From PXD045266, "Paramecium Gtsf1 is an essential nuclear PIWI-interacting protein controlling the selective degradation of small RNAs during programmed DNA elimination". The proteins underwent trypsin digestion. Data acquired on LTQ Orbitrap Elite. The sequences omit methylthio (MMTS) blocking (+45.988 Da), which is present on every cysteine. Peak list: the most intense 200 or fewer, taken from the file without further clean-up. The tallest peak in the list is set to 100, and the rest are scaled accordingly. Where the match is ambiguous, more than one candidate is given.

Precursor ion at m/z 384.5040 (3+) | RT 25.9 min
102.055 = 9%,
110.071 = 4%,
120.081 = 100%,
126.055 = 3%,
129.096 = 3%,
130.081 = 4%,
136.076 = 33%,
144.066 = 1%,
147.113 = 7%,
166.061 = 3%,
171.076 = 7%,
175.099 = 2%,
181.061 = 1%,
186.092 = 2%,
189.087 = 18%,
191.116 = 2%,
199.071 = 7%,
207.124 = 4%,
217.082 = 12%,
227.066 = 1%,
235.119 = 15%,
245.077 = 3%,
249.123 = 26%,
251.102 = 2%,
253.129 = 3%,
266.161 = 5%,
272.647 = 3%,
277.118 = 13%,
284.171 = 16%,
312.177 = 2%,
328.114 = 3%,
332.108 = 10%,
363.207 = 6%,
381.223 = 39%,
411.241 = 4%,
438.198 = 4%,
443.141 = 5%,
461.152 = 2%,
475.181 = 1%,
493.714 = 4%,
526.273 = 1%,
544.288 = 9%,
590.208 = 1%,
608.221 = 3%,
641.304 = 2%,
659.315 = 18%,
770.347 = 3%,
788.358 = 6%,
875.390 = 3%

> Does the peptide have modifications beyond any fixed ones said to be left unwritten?
The answer is no.

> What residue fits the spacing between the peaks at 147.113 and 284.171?
Difference 137.058, in line with histidine (H) (residue mass 137.059).

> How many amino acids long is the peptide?
Residue count: 9.

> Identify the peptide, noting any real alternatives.
FESEDYPHK
Est. probability: 99%

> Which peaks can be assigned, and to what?
imm F	120.081
y3	381.223
imm Y	136.076
a2	249.123
internal ES-28	189.087
y5	659.315
y2	284.171
internal PH	235.119
b2	277.118
internal ES	217.082
internal SED	332.108
y4	544.288
imm E	102.055
y1	147.113
internal ES-18	199.071
y6	788.358
y2-18	266.161
y7^2	438.198
y8-18^2	493.714
imm H	110.071
internal PH-28	207.124
y6-18	770.347
internal ED	245.077
b5	608.221
y7	875.390
y4^2	272.647
y5-18	641.304
y3^2	191.116
internal ESED	461.152
internal ED-18	227.066
b5-18	590.208
b4-18	475.181

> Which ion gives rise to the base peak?
m/z 120.081 is labelled imm F, which refers to the immonium ion of phenylalanine.